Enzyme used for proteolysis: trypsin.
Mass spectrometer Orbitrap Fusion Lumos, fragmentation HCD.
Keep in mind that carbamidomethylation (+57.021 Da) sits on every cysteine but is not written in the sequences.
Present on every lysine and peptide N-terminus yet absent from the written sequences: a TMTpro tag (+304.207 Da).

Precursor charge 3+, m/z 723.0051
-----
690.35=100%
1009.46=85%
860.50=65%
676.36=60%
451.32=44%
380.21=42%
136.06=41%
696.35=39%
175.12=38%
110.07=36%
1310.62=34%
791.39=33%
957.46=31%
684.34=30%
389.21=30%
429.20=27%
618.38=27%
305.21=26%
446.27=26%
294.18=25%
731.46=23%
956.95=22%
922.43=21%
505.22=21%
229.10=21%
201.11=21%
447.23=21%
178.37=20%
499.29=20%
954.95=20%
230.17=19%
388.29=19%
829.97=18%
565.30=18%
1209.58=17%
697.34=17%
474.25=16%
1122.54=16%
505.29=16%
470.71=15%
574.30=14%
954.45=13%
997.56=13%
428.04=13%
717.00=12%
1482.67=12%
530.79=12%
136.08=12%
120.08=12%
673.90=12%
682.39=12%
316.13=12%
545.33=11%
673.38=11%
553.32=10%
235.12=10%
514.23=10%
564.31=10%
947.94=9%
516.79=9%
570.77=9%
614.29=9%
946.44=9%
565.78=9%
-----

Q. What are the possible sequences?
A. RGS[Phospho]GDTSISMDTEASIR
Match confidence: firm, 99%
Close rivals: none in contention

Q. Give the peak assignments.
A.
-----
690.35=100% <p-H3PO4+++>
1009.46=85% <y9>
860.50=65% <?>
676.36=60% <y6>
451.32=44% <?>
380.21=42% <b5-H3PO4++>
136.06=41% <?>
696.35=39% <?>
175.12=38% <y1>
110.07=36% <?>
1310.62=34% <y12>
791.39=33% <y7>
957.46=31% <?>
684.34=30% <?>
389.21=30% <?>
429.20=27% <b5++>
618.38=27% <?>
305.21=26% <whole tag>
446.27=26% <y4>
294.18=25% <b3-H3PO4++>
731.46=23% <?>
956.95=22% <?>
922.43=21% <y8>
505.22=21% <?>
229.10=21% <?>
201.11=21% <?>
447.23=21% <?>
178.37=20% <?>
499.29=20% <?>
954.95=20% <?>
230.17=19% <?>
388.29=19% <?>
829.97=18% <?>
565.30=18% <?>
1209.58=17% <y11>
697.34=17% <b11-H3PO4++>
474.25=16% <b7-H3PO4++>
1122.54=16% <y10>
505.29=16% <?>
470.71=15% <b6-H2O++>
574.30=14% <b9-H3PO4++>
954.45=13% <?>
997.56=13% <?>
428.04=13% <?>
717.00=12% <p-H2O+++>
1482.67=12% <y14>
530.79=12% <b8-H3PO4++>
136.08=12% <?>
120.08=12% <?>
673.90=12% <?>
682.39=12% <?>
316.13=12% <?>
545.33=11% <?>
673.38=11% <?>
553.32=10% <?>
235.12=10% <?>
514.23=10% <b7-H2O++>
564.31=10% <?>
947.94=9% <?>
516.79=9% <?>
570.77=9% <b8-H2O++>
614.29=9% <b9-H2O++>
946.44=9% <?>
565.78=9% <?>
-----